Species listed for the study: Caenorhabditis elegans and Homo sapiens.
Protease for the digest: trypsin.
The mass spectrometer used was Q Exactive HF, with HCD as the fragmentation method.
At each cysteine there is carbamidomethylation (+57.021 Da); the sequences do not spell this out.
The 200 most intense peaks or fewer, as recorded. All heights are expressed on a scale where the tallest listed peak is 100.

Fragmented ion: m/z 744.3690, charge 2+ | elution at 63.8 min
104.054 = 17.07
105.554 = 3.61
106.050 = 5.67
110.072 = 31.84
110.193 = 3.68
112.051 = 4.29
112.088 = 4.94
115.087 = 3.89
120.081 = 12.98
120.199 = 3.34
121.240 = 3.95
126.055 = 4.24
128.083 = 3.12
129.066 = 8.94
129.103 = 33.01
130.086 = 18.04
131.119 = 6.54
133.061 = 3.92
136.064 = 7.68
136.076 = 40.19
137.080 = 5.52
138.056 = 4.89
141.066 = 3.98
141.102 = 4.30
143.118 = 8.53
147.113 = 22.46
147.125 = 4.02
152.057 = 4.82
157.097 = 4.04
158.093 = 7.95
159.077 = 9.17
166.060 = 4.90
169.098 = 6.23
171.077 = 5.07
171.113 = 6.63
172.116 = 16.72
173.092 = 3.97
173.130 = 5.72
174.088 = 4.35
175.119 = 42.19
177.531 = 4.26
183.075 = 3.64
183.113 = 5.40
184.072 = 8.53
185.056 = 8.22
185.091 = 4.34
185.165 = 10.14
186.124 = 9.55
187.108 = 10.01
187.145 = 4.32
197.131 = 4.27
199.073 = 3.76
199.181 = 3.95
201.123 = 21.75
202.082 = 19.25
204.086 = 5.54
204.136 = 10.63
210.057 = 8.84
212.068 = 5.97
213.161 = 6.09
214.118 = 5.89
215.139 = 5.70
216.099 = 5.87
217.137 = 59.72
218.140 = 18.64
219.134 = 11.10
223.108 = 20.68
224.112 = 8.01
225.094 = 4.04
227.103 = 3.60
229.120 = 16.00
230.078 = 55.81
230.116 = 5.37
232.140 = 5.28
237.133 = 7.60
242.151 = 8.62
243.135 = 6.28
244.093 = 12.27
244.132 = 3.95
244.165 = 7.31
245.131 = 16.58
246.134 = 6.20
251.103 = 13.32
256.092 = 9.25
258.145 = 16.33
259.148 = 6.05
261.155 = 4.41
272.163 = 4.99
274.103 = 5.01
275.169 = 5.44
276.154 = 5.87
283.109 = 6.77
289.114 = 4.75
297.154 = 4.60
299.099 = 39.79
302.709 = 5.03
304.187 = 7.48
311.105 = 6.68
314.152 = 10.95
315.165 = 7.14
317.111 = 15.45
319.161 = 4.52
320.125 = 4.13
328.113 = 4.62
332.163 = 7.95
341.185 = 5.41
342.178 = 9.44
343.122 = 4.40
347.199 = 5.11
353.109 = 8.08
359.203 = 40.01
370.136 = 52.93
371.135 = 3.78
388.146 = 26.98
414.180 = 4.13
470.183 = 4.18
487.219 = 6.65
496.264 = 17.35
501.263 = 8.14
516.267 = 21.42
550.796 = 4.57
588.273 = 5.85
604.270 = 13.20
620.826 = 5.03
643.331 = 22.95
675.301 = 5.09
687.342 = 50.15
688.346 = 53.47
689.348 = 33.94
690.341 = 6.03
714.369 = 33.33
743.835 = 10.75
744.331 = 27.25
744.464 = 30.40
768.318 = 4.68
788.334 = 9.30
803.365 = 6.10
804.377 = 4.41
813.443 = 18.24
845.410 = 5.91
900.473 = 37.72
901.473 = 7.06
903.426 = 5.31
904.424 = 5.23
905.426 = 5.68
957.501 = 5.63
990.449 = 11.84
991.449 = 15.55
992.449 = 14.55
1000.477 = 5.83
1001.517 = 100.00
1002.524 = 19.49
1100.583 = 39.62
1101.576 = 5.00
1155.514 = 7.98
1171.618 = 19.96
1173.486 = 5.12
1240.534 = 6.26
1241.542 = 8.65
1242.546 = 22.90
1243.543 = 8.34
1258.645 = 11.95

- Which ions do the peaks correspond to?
  y9 at 1001.52, b2 at 230.08, b4-H2O at 370.14, y13++ at 687.34, y1 at 175.12, y3 at 359.20, b3-H2O at 299.10, y10 at 1100.58, y8 at 900.47, y6 at 714.37, imm. H at 110.07, b4 at 388.15, y5 at 643.33, int VT at 201.12, y11 at 1171.62, y9 M+1 at 1002.52, a2 at 202.08, y7 at 813.44, y4 at 496.26, int SAV at 258.15, b3 at 317.11, imm. F at 120.08, y12 at 1258.65, int SV at 187.11, y3-NH3 at 342.18, int DSA-H2O at 256.09, int SA at 159.08, int AV-CO at 143.12, y9++ at 501.26, y1-NH3 at 158.09, y8 M+1 at 901.47, b5 at 487.22, int AV at 171.11, int SV-H2O at 169.10, int SAV M+1 at 259.15, b2-H2O at 212.07, b9 at 845.41, b6 at 588.27, int VT-CO at 173.13, int VT-H2O at 183.11, b7 at 675.30, y12-H2O++ at 620.83, int DSA at 274.10, int AVT at 272.16, imm. R-NH3 at 112.09, a3 at 289.11, y10++ at 550.80, int PS at 185.09, b5-NH3 at 470.18, int PS-CO at 157.10, int SA-H2O at 141.07

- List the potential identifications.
  NDSAVTSVAFHPSR
Confidence in the match: 0.99